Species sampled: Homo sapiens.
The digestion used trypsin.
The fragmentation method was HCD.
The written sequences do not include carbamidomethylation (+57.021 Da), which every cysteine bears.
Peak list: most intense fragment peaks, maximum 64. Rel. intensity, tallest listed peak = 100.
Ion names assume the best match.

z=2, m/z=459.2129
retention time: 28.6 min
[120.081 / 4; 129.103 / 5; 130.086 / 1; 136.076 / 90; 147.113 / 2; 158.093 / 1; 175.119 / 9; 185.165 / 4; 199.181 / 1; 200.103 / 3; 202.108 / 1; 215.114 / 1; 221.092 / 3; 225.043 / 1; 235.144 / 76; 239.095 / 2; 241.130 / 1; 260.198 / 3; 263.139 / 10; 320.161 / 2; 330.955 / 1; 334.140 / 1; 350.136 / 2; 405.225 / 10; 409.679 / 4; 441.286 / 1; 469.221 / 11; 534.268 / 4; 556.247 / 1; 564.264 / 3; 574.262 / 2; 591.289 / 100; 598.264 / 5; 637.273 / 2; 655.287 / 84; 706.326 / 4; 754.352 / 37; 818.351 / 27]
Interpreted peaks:
m/z 591.289: y5-CH4SO
m/z 136.076: immonium Y
m/z 655.287: y5
m/z 235.144: a2
m/z 754.352: y6-CH4SO
m/z 818.351: y6
m/z 469.221: y3
m/z 263.139: b2
m/z 405.225: y3-CH4SO
m/z 175.119: y1
m/z 598.264: y4
m/z 120.081: immonium F
m/z 409.679: y6^2
m/z 534.268: y4-CH4SO
m/z 221.092: int YG
m/z 320.161: b3
m/z 350.136: int YGE
m/z 637.273: y5-H2O
m/z 158.093: y1-NH3
m/z 334.140: int GEF
Candidates, best first:
#1 VYGEFM[Oxidation]R (confidence 99%)
Mods: oxidation on M6; Calculated monoisotopic mass: 916.4113 Da; Matched intensity: 93%; Bonds covered: 5 of 6; Order taken from the database: F5-M6